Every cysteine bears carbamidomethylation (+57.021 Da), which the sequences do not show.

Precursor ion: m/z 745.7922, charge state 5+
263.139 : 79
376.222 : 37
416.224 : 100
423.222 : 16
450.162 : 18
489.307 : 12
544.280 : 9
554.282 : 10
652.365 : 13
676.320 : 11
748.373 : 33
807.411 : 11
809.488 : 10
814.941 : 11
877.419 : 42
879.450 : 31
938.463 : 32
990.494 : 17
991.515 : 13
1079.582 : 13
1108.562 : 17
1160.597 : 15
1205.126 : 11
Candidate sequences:
1) VYIIYGNDLGLPPIDLDLDKEAHGILEGFQPSGR (0.90)
Modifications: none | Error: +2.6 ppm | Bonds covered: 12 of 33 | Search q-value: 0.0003 | Observed mass: 3723.925 Da | Residues whose order the peaks leave open: V1-Y2, G6-D8, L9-G10, L11-H23, G24-I25, G28-F29, P31-R34
Peak labels:
- b2, 263.139
- b3, 376.222
- y4, 416.224
- internal PPID, 423.222
- internal YGND, 450.162
- b4, 489.307
- y5, 544.280
- internal PIDLD, 554.282
- b5, 652.365
- y7, 748.373
- y8, 877.419
- b8, 938.463
- y9, 990.494
- b10, 1108.562
- y11, 1160.597

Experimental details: For digestion, trypsin was used. Instrument for these spectra: Q Exactive Plus.